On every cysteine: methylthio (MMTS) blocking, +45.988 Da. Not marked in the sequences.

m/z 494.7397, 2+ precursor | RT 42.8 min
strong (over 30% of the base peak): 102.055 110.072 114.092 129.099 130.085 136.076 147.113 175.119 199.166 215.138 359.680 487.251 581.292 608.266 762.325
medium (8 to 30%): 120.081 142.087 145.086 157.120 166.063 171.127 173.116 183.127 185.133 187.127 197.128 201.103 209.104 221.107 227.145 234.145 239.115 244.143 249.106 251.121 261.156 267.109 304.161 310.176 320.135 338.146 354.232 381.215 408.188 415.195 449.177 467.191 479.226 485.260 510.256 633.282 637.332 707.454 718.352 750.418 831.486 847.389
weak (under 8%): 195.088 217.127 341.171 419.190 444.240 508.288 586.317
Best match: (ac)-VEHAEFSK (prob. 0.99)
Modifications: acetylation on the N-terminus
Formula: C44H65N11O15
Calculated monoisotopic mass: 987.4662 Da
Share of listed intensity explained: 43%
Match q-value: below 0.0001
Source protein: Gelsolin (GSN, O93510)
Location: 50-57
Protein's organism: Gallus gallus
Precursor neutral mass: 987.465 Da
Assigned peaks:
mz,ion
102.06,immonium E
110.07,immonium H
114.09,a1
120.08,immonium F
130.09,y1-NH3
142.09,b1
147.11,y1
234.15,y2
320.14,internal-EHA-H2O
338.15,internal-EHA
359.68,y6++
381.22,y3
408.19,b3
415.20,y7-H2O++
467.19,internal-EHAE
479.23,b4
510.26,y4
581.29,y5
608.27,b5
718.35,y6
847.39,y7

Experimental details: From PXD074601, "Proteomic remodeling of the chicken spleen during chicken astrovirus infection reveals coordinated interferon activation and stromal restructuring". Sample origin: Gallus gallus. Sample conditions: strain: specific-pathogen-free White Leghorn; material: spleen; time: 4 days post-infection. The proteins underwent trypsin digestion. Measurements were performed with Q Exactive as the instrument.